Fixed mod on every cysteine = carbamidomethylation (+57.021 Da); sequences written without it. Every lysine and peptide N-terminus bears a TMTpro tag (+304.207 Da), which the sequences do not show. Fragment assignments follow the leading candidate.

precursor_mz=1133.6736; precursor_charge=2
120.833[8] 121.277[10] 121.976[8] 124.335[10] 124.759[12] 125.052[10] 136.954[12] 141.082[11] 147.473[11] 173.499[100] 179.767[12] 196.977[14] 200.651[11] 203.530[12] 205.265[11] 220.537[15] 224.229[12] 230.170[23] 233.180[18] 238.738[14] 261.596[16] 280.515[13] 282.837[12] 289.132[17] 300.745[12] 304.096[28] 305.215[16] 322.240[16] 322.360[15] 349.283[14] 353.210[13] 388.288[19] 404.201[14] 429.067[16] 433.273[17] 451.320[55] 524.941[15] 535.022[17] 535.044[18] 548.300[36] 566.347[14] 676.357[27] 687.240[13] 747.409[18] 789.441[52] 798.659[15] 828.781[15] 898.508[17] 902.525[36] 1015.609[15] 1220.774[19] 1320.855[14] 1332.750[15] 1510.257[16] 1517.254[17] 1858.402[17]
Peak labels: 451.320 [y1 +K], 566.347 [y2 +D], 433.273 [b1 +Q], 548.300 [b2 +D], 676.357 [b3 +Q], 789.441 [b4 +L], 902.525 [b5 +I], 1015.609 [b6 +L], 305.215 [intact tag]
ID: QDQLILQIISLMDK (almost certain)
Elemental formula: C89[13C]14H178N20[15N]4O29S | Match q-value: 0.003

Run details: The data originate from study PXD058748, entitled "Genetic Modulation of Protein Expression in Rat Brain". The sample was obtained from Rattus norvegicus. Experimental condition: material: whole brain. Protease: trypsin. Setup: Orbitrap Fusion, HCD.